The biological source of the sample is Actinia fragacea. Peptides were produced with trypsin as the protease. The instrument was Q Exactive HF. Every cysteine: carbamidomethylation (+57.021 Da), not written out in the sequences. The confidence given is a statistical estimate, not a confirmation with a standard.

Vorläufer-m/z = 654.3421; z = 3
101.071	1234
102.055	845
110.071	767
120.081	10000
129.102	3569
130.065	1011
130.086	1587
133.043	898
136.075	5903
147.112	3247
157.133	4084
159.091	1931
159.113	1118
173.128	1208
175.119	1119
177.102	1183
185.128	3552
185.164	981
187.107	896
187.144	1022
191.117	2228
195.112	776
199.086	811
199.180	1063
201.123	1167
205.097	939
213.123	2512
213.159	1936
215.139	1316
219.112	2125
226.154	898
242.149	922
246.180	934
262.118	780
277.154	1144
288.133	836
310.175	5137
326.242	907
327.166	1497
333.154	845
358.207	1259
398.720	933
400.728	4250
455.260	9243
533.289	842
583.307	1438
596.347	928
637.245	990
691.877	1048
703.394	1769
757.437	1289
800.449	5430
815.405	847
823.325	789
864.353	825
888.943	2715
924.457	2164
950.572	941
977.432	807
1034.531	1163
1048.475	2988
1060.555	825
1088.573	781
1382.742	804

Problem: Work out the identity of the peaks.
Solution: 120.081 = imm. F, 800.449 = y8, 400.728 = y8 2+, 157.133 = a2, 129.102 = y1-H2O, 185.128 = b2, 147.112 = y1, 1048.475 = b9, 888.943 = y16 2+, 924.457 = y17 2+, 703.394 = y7, 130.086 = y1-NH3, 583.307 = internal PKN[Deamidated]EL, 159.113 = y3 2+, 691.877 = y13 2+, 246.180 = y2, 133.043 = imm. C(cam), 815.405 = y15 2+, 102.055 = imm. E, 533.289 = y5, 1382.742 = y13

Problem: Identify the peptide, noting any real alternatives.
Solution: IAFSCPKN[Deamidated]ELPGIESAVK, very likely, 95%